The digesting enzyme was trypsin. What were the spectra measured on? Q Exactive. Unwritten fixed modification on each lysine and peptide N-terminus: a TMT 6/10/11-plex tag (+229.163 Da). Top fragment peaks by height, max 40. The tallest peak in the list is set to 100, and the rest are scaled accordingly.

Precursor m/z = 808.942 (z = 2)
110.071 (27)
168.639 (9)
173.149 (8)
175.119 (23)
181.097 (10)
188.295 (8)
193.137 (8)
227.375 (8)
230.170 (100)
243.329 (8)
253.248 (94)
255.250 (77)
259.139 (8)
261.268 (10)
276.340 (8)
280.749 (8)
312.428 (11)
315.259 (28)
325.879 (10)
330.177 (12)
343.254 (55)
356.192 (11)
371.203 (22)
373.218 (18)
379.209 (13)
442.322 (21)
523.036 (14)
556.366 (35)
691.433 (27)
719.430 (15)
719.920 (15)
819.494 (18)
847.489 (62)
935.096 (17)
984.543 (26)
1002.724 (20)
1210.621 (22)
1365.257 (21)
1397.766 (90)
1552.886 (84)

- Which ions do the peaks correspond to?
  230.17 (intact tag); 847.49 (b(5)); 343.25 (b(1)); 556.37 (b(3)); 315.26 (a(1)); 110.07 (immonium H); 691.43 (a(4)); 984.54 (b(6)); 175.12 (y(1)); 442.32 (b(2)); 819.49 (a(5)); 373.22 (y(3)); 719.43 (b(4)); 379.21 (QHL internal); 356.19 (y(3)-NH3); 259.14 (y(2)-NH3)

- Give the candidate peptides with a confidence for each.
  LVNYQHLM[Oxidation]PTR (confidence 0.99)